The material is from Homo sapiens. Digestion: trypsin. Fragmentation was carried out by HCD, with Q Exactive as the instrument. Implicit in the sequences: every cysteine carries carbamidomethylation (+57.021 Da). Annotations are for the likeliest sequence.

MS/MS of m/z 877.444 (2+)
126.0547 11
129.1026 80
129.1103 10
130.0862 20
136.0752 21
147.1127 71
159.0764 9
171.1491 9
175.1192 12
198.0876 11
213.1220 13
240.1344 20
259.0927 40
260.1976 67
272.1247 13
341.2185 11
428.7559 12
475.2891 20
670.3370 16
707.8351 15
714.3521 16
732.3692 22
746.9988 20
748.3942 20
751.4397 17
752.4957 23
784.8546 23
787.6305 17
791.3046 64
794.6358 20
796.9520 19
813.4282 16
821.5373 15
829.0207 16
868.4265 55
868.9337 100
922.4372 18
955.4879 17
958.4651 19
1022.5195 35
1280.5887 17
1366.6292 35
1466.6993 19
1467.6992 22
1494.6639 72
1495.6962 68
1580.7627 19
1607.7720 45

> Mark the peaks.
{"y1": 147.11, "y2": 260.20, "y4": 475.29, "y9": 1022.52, "y13++": 748.39, "b2": 259.09, "b6": 732.37, "b8": 958.47, "b12": 1366.63, "b14": 1607.77, "y1-H2O": 129.10, "y1-NH3": 130.09, "b6-H2O": 714.35, "p-NH3++": 868.93, "internal-SA": 159.08, "imm(Y)": 136.08}

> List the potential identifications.
EELGFRPEYSASQLK (0.99)

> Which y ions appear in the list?
y1, y2, y4, y9 and y13.

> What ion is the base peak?
For m/z 868.9337, the assignment is p-NH3++: the whole peptide after loss of ammonia.

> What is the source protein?
Poly [ADP-ribose] polymerase 1 (PARP1, P09874), residues 168 to 182.

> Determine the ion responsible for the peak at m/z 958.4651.
Ion: b8. m/z: 958.4651. Corresponds to the first 8 residues (EELGFRPE), charge 1+.